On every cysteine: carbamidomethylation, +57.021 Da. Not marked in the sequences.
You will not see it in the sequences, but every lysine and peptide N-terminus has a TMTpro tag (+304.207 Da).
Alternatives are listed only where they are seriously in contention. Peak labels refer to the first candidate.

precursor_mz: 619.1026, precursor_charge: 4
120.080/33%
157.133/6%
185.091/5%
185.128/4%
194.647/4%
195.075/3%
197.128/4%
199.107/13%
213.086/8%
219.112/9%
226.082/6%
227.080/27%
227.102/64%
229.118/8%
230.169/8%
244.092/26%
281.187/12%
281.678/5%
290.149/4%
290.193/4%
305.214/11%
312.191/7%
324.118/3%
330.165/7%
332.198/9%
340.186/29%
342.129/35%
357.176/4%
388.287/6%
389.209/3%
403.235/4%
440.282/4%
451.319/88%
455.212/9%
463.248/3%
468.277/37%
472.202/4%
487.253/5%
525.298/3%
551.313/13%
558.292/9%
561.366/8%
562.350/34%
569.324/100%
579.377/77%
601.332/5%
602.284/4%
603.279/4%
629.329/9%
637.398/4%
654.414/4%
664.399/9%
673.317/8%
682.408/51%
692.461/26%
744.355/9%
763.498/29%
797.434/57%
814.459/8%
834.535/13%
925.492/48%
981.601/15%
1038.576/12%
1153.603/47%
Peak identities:
y1 451.319
y2 579.377
y2²⁺ 290.193
y3 692.461
y4 763.498
y5 834.535
y6 981.601
b1 468.277
b2 569.324
b3 682.408
b4 797.434
b5 925.492
b6 1038.576
b7 1153.603
y2-H2O 561.366
y2-NH3 562.350
y2-NH3²⁺ 281.678
b2-H2O 551.313
b3-H2O 664.399
a1 440.282
a3 654.414
internal AI-CO 157.133
internal DP-CO 185.091
internal AI 185.128
internal PE-CO 199.107
internal DP 213.086
internal FA 219.112
internal PE 227.102
internal ID 229.118
internal DQ 244.092
internal FAA 290.149
internal DPE-H2O 324.118
internal TID 330.165
internal IFA 332.198
internal PEI 340.186
internal DPE 342.129
internal IDQ 357.176
internal IFAA 403.235
internal IDPE 455.212
internal DQID 472.202
internal PEIF 487.253
internal PEIFA 558.292
internal PEIFAA 629.329
immonium F 120.080
whole tag 305.214
Possible peptides: {"YTIDQIDPEIFAAIQK": 0.99}
Mods: only the fixed ones | Elemental formula: C102[13C]14H183N21[15N]4O33 | Calculated mass: 2472.3761 Da | Error: +2.1 ppm | Cleavages seen: 13 of 15 | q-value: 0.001 | Neutral mass: 2472.381 Da | Order not shown by the fragments: P8-I10

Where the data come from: The proteins underwent trypsin digestion. The experiment used Orbitrap Exploris 480 as its mass spectrometer. Charge deconvolution was applied to those fragments whose charge was readable.